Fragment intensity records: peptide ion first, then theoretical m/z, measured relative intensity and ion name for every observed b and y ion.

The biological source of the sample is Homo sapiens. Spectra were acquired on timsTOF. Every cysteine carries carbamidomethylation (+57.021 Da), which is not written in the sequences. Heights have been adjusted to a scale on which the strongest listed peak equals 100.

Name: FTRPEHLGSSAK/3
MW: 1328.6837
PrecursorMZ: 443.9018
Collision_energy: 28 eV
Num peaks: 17
218.150 32 y2
249.123 66 b2
305.182 30 y3
384.693 29 b6 2+
392.214 27 y4
405.224 10 b3
441.235 62 b7 2+
449.235 100 y5
463.241 34 y9 2+
469.746 44 b8 2+
541.291 23 y10 2+
562.320 31 y6
591.815 35 y11 2+
631.320 78 b5
699.378 29 y7
768.379 39 b6
828.421 21 y8

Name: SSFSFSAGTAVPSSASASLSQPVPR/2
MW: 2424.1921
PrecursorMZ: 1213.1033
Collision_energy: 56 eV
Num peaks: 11
272.172 60 y2
322.140 100 b3
771.331 88 b8
796.468 56 y7
872.378 65 b9
943.416 34 b10
954.537 24 y9
1041.569 27 y10
1042.484 52 b11
1112.606 24 y11
1383.723 45 y14

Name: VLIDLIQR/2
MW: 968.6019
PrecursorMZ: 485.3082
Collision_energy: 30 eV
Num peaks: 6
416.262 37 y3
441.271 27 b4
529.346 71 y4
644.373 85 y5
757.457 100 y6
870.541 28 y7

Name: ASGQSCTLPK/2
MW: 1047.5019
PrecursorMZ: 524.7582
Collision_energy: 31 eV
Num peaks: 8
244.166 58 y2
458.297 48 y4
618.328 47 y5
705.360 68 y6
833.419 29 y7
890.440 55 y8
902.404 62 b9
977.472 100 y9

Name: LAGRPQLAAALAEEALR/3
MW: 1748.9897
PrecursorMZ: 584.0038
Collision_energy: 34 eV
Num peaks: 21
368.727 100 b7 2+
404.245 23 b8 2+
439.764 57 b9 2+
472.264 16 y9 2+
488.283 30 y4
567.343 49 b12 2+
617.325 6 y5
623.362 67 b6
688.362 100 y6
736.446 11 b7
783.442 35 y15 2+
801.446 84 y7
807.484 39 b8
818.960 33 y16 2+
872.484 22 y8
878.521 40 b9
943.521 49 y9
949.558 35 b10
1014.558 19 y10
1062.642 39 b11
1262.722 26 b13

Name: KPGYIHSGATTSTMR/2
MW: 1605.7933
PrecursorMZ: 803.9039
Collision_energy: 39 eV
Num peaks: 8
283.176 31 b3
559.324 100 b5
595.287 31 y5
696.383 46 b6
767.372 57 y7
911.425 24 y9
1048.484 39 y10
1381.653 58 y13

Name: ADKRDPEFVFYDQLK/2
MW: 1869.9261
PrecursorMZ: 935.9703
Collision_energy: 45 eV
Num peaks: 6
388.255 82 y3
503.282 72 y4
586.294 65 b5
666.346 60 y5
683.347 100 b6
1058.526 34 b9

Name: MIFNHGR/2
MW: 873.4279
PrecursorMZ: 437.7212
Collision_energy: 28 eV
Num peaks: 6
232.140 3 y2
369.199 14 y3
483.242 23 y4
506.243 19 b4
630.311 100 y5
743.395 9 y6

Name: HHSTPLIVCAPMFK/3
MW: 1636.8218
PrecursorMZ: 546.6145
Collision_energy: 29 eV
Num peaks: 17
294.181 52 y2
377.175 43 y6 2+
393.716 48 b7 2+
425.222 37 y3
463.205 32 b4
522.274 52 y4
523.266 51 b9 2+
588.319 63 y10 2+
593.312 34 y5
672.831 5 b12 2+
673.342 100 b6
753.342 63 y6
786.426 31 b7
852.411 51 y7
885.494 29 b8
965.495 18 y8
1078.579 22 y9

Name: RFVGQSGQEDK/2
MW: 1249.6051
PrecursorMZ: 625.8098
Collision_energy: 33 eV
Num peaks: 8
460.267 69 b4
588.325 71 b5
663.294 93 y6
848.374 87 y8
860.437 89 b8
947.443 89 y9
989.480 100 b9
1104.507 64 b10

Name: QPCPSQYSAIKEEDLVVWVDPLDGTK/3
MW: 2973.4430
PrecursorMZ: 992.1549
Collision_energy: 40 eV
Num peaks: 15
305.182 67 y3
515.764 89 y9 2+
533.293 71 y5
630.346 85 y6
745.373 8 y7
844.441 76 y8
921.978 100 y16 2+
923.438 51 b16 2+
972.972 46 b17 2+
1030.520 51 y9
1115.546 46 b19 2+
1129.589 65 y10
1139.086 42 y20 2+
1228.657 58 y11
1423.699 47 y25 2+

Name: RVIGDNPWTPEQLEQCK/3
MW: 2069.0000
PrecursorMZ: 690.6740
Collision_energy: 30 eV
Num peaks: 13
435.202 62 y3
516.245 70 y8 2+
520.270 58 b9 2+
564.245 45 y4
566.769 44 y9 2+
655.352 62 b6
677.329 24 y5
697.347 100 b12 2+
805.387 57 y6
934.430 37 y7
938.484 17 b8
1031.483 43 y8
1039.532 37 b9

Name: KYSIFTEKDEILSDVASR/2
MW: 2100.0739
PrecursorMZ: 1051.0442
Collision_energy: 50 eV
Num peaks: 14
432.257 82 y4
492.282 56 b4
634.315 100 y6
747.400 12 y7
860.484 39 y8
869.440 57 b7
989.526 56 y9
997.535 63 b8
1104.553 55 y10
1112.562 48 b9
1232.648 36 y11
1241.605 12 b10
1361.691 58 y12
1462.738 57 y13

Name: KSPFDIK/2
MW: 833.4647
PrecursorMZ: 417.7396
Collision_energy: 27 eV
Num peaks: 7
260.197 62 y2
375.224 54 y3
522.292 37 y4
575.282 88 b5
619.345 100 y5
688.366 32 b6
706.377 77 y6